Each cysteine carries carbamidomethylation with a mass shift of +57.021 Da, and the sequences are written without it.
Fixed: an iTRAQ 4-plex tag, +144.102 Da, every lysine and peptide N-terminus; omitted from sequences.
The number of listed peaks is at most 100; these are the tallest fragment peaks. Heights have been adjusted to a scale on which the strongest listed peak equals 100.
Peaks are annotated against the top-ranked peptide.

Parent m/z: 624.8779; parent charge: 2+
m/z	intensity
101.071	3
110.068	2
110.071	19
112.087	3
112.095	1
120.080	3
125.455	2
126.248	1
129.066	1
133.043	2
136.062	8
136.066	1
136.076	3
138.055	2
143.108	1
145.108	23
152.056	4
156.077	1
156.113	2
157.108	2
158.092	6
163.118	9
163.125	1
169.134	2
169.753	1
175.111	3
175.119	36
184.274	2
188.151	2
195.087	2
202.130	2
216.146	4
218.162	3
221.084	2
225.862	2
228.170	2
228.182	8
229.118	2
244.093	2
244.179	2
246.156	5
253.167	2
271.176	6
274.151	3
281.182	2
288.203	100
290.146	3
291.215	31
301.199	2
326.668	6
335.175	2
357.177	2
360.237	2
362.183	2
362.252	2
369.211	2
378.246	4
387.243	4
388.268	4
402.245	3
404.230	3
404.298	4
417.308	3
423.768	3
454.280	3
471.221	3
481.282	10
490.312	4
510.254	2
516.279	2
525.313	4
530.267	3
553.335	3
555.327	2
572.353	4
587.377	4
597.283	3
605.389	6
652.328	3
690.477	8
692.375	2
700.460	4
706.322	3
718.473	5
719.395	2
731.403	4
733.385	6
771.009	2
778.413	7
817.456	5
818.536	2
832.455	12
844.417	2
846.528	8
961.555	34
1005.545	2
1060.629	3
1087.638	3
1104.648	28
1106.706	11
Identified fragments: y1 +R 175.119 | y2 +L 288.203 | y6 731.403 | y7 +T 832.455 | b1 +K 417.308 | b3 +TS 605.389 | b4 +I 718.473 | b5 +Q 846.528 | b5^2+ 423.768 | b6 +D 961.555 | b6^2+ 481.282 | y1-H2O 157.108 | y1-NH3 158.092 | y2-NH3 271.176 | b3-H2O 587.377 | b4-H2O 700.460 | a4 690.477 | a5 818.536 | internal DL 229.118 | internal QD 244.093 | internal IQD 357.177 | Imm-Q 101.071 | Imm-R-NH3 112.087 | tag ion 145.108
Hits:
#1 KTSIQDLR (99%)
Calculated mass: 1247.7441 Da
Precursor mass error: -2.3 ppm
Explained intensity: 49%
Backbone bonds with an ion: 7 of 7
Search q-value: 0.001
Order taken from the database: none

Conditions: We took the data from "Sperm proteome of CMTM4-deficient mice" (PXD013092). The sample derives from Mus musculus. Experimental condition: material: sperm; itraq mix: Cmtm4 knockout and wild type. Digestion: trypsin. Instrument | Q Exactive.